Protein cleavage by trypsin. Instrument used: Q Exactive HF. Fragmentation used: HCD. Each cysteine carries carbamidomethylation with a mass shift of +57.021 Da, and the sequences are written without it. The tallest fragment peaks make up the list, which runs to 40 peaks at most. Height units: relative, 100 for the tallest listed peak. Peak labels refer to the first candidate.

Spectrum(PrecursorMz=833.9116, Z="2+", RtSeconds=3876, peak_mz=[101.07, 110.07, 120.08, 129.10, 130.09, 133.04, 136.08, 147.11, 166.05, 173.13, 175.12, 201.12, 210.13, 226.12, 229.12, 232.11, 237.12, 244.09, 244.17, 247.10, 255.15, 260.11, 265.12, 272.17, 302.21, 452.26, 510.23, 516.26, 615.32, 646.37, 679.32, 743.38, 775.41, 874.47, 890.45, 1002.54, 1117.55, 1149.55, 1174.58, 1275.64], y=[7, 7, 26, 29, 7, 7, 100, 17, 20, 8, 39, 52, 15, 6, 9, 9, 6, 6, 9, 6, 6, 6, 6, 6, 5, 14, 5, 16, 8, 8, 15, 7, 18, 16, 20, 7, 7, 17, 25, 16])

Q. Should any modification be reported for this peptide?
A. No, none.

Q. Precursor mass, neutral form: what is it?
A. From (m/z − 1.00728) × 2 we get 1665.809 Da.

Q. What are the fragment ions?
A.
| m/z | ion |
|---|---|
| 175.12 | y1 |
| 646.37 | y5 |
| 775.41 | y6 |
| 874.47 | y7 |
| 1002.54 | y8 |
| 1117.55 | y9 |
| 1174.58 | y10 |
| 1275.64 | y11 |
| 229.12 | b2 |
| 516.26 | y4-NH3 |
| 201.12 | a2 |
| 232.11 | internal CV-CO |
| 237.12 | internal YT-CO |
| 244.09 | internal DQ |
| 260.11 | internal CV |
| 265.12 | internal YT |
| 101.07 | imm Q |
| 133.04 | imm C(cam) |
| 136.08 | imm Y |

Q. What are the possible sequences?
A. DIYTGDQVEICVVR (high)

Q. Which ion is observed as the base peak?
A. It is imm Y at m/z 136.08: the immonium ion of tyrosine.

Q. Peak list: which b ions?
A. b2.